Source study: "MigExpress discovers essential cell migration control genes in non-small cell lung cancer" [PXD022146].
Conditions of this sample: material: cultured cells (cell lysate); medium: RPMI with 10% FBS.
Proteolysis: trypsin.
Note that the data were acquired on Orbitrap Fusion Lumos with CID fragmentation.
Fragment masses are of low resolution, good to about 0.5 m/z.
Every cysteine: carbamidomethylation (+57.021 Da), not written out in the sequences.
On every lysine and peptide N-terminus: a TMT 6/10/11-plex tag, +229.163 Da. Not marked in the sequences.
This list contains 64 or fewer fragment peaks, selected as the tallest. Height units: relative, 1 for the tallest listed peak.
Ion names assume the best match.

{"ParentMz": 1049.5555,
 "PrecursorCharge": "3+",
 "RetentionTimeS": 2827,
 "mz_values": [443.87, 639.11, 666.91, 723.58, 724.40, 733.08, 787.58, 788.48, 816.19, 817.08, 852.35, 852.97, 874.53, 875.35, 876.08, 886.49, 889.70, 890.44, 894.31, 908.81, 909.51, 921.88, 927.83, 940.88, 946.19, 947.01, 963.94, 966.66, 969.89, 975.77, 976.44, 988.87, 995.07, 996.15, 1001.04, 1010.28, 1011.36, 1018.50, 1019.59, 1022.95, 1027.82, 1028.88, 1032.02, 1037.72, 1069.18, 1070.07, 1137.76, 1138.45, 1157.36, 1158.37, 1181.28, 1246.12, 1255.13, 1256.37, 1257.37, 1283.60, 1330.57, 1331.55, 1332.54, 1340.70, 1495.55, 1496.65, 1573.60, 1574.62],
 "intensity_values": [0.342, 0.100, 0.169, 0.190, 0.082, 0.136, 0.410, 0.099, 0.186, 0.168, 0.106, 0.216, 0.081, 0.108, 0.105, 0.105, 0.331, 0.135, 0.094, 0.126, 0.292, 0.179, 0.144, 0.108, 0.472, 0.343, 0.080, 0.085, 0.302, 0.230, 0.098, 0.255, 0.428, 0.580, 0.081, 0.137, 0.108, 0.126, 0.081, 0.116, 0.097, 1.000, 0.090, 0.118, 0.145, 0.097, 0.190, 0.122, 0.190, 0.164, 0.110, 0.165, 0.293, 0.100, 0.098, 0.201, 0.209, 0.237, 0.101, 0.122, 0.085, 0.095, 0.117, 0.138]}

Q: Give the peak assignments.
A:
443.87: b4^2
639.11: y8
666.91: b8^2
723.58: b9^2
787.58: y16^2 or b10^2
816.19: b11^2
886.49: b4
889.70: b12^2
946.19: b13^2
975.77: b24^3
1010.28: y11
1011.36: y11 M+1
1069.18: b15^2
1137.76: b16^2
1157.36: y12
1158.37: y12 M+1
1181.28: b17^2
1255.13: b18^2
1283.60: b19^2
1340.70: b21^2
1573.60: y16
1574.62: y16 M+1

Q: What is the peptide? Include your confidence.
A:
  KLADQCTGLQGFLVFHSFGGGTGSGF - 90%

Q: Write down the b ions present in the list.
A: b4, b8, b9, b11, b12, b13, b15, b16, b17, b18, b19, b21 and b24.

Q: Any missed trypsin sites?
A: After K1; 1 in total.

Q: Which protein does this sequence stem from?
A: Tubulin alpha-1A chain (TUBA1A, Q71U36), residues 124 to 149 (other genes whose proteins hold it: 2).